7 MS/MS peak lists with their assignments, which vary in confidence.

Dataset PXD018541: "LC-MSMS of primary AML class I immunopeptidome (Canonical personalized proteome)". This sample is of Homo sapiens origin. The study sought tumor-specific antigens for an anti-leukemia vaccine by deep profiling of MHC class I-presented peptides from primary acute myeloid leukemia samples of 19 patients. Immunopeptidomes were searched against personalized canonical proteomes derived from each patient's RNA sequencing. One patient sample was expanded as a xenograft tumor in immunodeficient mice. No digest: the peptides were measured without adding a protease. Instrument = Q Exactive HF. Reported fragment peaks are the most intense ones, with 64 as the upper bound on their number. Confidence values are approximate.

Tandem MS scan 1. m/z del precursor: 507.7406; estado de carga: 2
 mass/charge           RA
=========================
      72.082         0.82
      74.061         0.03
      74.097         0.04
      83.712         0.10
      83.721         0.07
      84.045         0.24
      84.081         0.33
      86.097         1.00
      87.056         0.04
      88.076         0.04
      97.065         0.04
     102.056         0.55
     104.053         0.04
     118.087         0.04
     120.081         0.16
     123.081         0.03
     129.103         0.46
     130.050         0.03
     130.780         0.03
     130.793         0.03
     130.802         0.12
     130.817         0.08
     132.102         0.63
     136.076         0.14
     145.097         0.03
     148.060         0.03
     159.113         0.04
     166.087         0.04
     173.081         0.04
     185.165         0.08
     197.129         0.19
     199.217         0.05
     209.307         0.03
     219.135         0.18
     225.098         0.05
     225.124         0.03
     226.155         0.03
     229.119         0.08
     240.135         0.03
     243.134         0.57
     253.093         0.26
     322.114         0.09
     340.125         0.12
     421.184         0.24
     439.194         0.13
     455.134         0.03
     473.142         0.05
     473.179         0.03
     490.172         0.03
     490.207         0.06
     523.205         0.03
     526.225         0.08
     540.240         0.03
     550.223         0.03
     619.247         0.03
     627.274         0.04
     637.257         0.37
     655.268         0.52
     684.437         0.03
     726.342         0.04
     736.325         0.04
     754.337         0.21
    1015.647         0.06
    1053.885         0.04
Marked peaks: 86.097 (immonium L/I) | 72.082 (immonium V) | 132.102 (y1) | 243.134 (y2-H2O) | 102.056 (immonium E) | 655.268 (b6) | 637.257 (b6-H2O) | 253.093 (b2) | 421.184 (b4-H2O) | 84.045 (immonium E-H2O) | 754.337 (b7) | 439.194 (b4) | 340.125 (b3) | 322.114 (b3-H2O) | 526.225 (b5) | 229.119 (int(EV)) | 225.098 (a2) | 736.325 (b7-H2O) | 627.274 (a6) | 726.342 (a7)
Top hit: DHSVSEVEL (99%)
Calculated monoisotopic mass: 1013.4666 Da; Error: +0.1 ppm; Bonds covered: 7 of 8; From protein: Putative RNA-binding protein 15B (RBM15B, Q8NDT2); Protein's organism: Homo sapiens; Observed mass: 1013.467 Da

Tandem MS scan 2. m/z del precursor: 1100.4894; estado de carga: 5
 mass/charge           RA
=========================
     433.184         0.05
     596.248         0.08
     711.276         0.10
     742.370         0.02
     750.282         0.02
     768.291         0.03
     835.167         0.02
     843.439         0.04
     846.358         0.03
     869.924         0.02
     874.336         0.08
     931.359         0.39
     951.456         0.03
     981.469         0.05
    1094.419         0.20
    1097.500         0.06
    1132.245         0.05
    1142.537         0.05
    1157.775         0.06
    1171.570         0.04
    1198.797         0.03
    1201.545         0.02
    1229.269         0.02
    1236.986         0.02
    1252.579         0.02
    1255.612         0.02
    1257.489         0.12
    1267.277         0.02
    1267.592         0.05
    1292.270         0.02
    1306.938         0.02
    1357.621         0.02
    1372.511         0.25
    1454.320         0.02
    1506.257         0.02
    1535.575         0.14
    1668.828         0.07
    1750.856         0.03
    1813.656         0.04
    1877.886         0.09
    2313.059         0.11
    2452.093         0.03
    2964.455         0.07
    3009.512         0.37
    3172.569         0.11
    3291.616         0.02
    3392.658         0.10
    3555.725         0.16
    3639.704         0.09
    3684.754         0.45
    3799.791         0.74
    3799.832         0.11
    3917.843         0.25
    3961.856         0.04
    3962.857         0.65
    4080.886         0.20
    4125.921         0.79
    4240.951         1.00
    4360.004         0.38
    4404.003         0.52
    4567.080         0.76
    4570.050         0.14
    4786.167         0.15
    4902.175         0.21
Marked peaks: no assignments
Top hit: none found
Observed mass: 5497.411 Da

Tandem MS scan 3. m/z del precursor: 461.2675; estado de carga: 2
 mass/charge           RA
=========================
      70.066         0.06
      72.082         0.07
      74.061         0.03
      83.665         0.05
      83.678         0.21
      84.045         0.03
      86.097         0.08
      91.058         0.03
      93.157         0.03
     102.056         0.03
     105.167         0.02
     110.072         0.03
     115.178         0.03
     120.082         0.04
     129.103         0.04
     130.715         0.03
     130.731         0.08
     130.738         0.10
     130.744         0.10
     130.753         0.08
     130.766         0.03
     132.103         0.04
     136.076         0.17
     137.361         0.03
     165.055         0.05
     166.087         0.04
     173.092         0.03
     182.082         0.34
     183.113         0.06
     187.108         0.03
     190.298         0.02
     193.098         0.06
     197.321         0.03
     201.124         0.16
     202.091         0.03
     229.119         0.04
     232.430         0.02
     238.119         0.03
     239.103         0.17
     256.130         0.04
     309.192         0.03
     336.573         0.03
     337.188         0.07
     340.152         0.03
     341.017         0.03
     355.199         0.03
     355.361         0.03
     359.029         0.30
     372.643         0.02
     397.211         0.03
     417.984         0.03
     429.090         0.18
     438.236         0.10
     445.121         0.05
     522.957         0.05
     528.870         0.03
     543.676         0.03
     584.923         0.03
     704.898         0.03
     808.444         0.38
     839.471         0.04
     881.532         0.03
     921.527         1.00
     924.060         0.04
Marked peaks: no assignments
Top hit: unknown
Observed mass: 920.520 Da

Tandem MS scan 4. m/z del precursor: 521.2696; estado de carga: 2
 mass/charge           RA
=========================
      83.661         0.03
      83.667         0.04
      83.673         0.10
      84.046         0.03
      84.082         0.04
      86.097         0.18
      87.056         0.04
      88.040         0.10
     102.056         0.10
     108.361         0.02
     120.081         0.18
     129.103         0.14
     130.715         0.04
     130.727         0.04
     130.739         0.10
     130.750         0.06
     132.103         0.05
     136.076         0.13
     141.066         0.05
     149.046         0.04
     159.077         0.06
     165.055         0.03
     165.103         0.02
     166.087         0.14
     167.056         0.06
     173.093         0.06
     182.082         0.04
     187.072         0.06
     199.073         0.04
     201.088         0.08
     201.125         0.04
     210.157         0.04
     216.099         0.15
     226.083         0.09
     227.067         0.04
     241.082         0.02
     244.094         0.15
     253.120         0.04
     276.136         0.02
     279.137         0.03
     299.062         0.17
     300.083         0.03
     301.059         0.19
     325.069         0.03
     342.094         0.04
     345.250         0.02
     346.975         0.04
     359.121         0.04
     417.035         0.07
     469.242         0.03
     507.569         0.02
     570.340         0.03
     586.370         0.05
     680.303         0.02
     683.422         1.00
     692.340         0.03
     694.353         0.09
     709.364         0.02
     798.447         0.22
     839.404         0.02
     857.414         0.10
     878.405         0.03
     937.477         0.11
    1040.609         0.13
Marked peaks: 683.422 (y6) | 798.447 (y7) | 86.097 (immonium L/I) | 244.094 (b2) | 216.099 (a2) | 102.056 (immonium E) | 88.040 (immonium D) | 226.083 (b2-H2O) | 132.103 (y1) | 586.370 (y5) | 87.056 (a1) | 359.121 (b3) | 227.067 (b2-NH3) | 342.094 (b3-NH3) | 84.046 (immonium E-H2O)
Top hit: NEDPNARII (70%) / NEDPNARLI (15%)
I/L variants: identical fragment masses.
Observed mass: 1040.525 Da

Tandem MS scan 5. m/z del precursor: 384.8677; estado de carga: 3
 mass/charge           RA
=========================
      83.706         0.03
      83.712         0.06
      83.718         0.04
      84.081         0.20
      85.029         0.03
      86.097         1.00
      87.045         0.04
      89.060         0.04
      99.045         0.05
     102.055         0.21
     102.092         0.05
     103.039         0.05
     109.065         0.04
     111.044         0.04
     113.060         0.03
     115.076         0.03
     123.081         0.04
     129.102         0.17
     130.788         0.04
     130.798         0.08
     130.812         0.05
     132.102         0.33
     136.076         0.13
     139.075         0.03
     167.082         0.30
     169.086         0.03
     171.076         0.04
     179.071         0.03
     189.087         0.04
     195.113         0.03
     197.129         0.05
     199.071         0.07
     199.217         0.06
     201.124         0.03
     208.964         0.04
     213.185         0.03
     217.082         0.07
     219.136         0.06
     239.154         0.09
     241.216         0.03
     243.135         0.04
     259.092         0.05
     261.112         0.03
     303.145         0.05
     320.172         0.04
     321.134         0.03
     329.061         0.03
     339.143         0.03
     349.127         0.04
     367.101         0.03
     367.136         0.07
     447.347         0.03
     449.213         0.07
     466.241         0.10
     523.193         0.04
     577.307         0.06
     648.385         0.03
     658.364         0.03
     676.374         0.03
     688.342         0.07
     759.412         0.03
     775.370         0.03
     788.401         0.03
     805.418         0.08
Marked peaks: 86.097 (immonium L/I) | 132.102 (y1) | 102.055 (immonium E) | 84.081 (immonium K-NH3) | 136.076 (immonium Y) | 805.418 (b6) | 449.213 (b3) | 577.307 (b4) | 303.145 (b2-NH3) | 243.135 (y2-H2O) | 320.172 (b2) | 676.374 (b5) | 648.385 (a5) | 788.401 (b6-NH3) | 658.364 (b5-H2O)
Top hit: YREKVESEL (95%)
Calculated monoisotopic mass: 1151.5823 Da; Error: -0.9 ppm; Bonds covered: 6 of 8; From protein: 14-3-3 protein theta (YWHAQ, P27348); Protein's organism: Homo sapiens; Observed mass: 1151.581 Da

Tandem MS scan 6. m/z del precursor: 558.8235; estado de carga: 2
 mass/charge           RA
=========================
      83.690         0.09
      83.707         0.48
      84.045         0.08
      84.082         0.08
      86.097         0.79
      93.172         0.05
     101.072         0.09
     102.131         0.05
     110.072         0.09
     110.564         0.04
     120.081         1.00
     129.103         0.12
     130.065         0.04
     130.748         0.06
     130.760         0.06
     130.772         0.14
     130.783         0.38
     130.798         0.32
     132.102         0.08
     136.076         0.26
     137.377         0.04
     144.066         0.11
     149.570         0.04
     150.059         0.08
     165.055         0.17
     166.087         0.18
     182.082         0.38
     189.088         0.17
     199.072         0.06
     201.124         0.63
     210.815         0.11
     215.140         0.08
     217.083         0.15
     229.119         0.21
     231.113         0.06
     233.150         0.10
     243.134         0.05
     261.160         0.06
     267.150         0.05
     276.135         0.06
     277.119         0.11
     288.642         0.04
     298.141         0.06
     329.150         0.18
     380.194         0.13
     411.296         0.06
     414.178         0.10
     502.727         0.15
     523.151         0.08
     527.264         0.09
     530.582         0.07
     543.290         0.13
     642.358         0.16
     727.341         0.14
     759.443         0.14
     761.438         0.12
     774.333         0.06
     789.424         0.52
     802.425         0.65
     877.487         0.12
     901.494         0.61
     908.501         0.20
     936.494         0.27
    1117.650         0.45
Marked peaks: no assignments
Top hit: no peptide assigned
Observed mass: 1115.632 Da

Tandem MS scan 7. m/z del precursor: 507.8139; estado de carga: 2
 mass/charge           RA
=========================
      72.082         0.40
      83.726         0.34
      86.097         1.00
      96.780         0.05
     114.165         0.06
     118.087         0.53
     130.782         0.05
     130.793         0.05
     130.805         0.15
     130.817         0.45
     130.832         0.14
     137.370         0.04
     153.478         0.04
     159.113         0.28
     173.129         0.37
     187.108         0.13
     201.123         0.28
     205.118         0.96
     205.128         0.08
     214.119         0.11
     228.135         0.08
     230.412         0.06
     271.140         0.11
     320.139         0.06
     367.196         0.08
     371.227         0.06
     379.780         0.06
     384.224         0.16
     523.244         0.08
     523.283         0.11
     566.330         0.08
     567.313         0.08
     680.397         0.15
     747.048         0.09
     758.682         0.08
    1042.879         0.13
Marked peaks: no assignments
Top hit: no confident match
Observed mass: 1013.613 Da